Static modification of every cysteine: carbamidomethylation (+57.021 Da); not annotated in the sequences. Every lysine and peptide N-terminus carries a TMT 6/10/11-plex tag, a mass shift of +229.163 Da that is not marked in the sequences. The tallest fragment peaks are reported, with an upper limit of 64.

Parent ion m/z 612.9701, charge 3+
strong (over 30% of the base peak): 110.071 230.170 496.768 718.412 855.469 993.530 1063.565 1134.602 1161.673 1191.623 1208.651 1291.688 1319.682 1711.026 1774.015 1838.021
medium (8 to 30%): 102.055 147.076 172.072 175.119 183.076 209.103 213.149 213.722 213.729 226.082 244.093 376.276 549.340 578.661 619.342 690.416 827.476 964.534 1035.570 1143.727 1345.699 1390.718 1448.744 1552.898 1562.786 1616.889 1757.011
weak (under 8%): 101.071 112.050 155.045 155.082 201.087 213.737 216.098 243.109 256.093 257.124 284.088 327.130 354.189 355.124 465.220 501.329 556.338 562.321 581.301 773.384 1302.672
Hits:
1) FGQGVHHAAGQAGNEAG (prob. 99%)
PTMs: only the fixed ones | Formula: C75[13C]4H118N25[15N]O25 | Share of listed intensity explained: 56% | Cleavages seen: 11 of 16 | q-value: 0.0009 | Species: Homo sapiens | Observed mass: 1835.888 Da | Termini: one end was not made by the enzyme | Stretches of unproven order: F1-Q3, G13-E15, A16-G17
What each peak is: 101.071 (immonium Q); 102.055 (immonium E); 110.071 (immonium H); 147.076 (y2); 172.072 (int. GN); 183.076 (int. EA-H2O); 201.087 (int. EA); 209.103 (int. HA); 216.098 (int. NE-CO); 226.082 (int. NE-H2O); 230.170 (tag ion); 243.109 (int. GQG); 244.093 (int. NE); 257.124 (int. AGQ); 496.768 (b7 2+); 562.321 (b3); 619.342 (b4); 690.416 (a5); 718.412 (b5); 827.476 (a6); 855.469 (b6); 1035.570 (a8); 1063.565 (b8); 1134.602 (b9); 1191.623 (b10); 1291.688 (a11); 1319.682 (b11); 1390.718 (b12)

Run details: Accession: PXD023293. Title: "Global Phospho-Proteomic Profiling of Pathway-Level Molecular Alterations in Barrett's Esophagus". Organism: Homo sapiens. Sample conditions: material: esophageal biopsy; multiplexed: Barrett's esophagus, paired adjacent normal and non-Barrett's control biopsies. Protease used: trypsin. Run on Q Exactive HF-X. Charge deconvolution was applied to those fragments whose charge was readable.